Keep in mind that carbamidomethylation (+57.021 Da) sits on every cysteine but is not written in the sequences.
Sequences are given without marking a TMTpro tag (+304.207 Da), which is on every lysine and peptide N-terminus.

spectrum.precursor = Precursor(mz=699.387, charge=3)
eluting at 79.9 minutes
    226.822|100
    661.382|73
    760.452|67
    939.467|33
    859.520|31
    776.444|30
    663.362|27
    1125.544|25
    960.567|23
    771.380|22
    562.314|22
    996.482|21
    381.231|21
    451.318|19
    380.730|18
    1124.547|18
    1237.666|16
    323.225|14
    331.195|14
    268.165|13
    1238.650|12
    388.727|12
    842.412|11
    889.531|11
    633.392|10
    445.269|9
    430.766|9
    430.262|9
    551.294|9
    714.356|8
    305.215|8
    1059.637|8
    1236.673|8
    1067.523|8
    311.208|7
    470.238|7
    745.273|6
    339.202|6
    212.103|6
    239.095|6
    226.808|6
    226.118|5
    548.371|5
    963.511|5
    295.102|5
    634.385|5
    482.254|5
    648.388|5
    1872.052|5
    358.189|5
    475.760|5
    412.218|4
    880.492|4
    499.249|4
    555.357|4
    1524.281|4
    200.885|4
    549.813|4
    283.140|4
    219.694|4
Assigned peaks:
y5	551.294
y6 +Y	714.356
y7 +G	771.380
y8 +A	842.412
y9 +P	939.467
y9++	470.238
y10 +G	996.482
y11 +A	1067.523
y12 +G	1124.547
b2 +T[+27.9949]Q	562.314
b3 +V	661.382
b4 +V	760.452
b5 +V	859.520
a3	633.392
int. AGP	226.118
int. GAGP	283.140
cleaved tag	305.215
ID: T[+27.9949]QVVVLGAGPAGYSAAFR (prob. 90%)
PTMs: formylation on T1; Elemental formula: C89[13C]7H151N23[15N]2O27; Theoretical neutral mass: 2095.1387 Da; Intensity explained: 41%; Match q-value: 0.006; Residues the ladder does not order: T1-Q2, S14-R18

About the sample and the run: Enzymatic digestion was performed using trypsin. The spectra were recorded on Orbitrap Fusion Lumos.